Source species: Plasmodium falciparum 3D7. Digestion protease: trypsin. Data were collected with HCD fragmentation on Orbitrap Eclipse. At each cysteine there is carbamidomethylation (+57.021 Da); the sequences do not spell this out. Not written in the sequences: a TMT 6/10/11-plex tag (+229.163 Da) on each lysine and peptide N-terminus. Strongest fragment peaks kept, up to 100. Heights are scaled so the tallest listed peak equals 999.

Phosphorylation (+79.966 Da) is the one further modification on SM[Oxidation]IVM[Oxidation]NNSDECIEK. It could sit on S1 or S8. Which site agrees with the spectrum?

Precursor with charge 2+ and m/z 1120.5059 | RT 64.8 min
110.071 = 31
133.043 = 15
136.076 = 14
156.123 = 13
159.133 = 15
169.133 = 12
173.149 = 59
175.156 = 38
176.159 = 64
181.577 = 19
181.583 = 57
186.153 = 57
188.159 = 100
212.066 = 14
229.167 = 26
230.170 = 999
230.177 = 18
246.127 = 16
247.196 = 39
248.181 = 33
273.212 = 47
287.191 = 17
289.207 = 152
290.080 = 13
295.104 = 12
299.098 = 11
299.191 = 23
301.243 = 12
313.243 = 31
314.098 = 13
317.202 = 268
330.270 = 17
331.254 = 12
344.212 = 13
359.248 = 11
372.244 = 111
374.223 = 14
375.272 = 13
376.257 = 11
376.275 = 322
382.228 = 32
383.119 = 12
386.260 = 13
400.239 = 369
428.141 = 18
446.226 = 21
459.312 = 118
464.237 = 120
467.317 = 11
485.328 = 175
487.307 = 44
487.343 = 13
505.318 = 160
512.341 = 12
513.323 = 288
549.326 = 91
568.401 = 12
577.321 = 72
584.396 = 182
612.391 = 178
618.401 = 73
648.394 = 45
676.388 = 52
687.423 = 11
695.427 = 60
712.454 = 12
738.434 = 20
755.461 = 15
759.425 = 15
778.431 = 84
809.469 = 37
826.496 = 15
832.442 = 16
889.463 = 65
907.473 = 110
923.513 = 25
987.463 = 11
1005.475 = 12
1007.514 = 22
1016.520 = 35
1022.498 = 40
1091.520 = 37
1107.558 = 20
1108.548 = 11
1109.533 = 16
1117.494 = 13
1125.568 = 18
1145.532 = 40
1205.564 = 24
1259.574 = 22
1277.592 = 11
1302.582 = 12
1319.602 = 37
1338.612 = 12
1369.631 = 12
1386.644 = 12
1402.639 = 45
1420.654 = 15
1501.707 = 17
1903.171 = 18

It is S8, and not S1, that fits b_1 at 317.202, b_2 at 464.237 and b_3 at 577.321. Answer: S8 (SM[Oxidation]IVM[Oxidation]NNS[Phospho]DECIEK).

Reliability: very high, 99%
Fragment matches: 376.28: y_1 | 505.32: y_2 | 618.40: y_3 | 778.43: y_4 | 907.47: y_5 | 1022.50: y_6 | 317.20: b_1 | 464.24: b_2 | 577.32: b_3 | 676.39: b_4 | 359.25: y_1-17 | 487.31: y_2-18 | 889.46: y_5-18 | 1005.48: y_6-17 | 1091.52: y_7-98 | 1205.56: y_8-98 | 1319.60: y_9-98 | 400.24: b_2-64 | 446.23: b_2-18 | 513.32: b_3-64 | 612.39: b_4-64 | 759.43: b_5-64 | 289.21: a_1 | 549.33: a_3 | 648.39: a_4 | 133.04: immonium C(cam) | 230.17: whole tag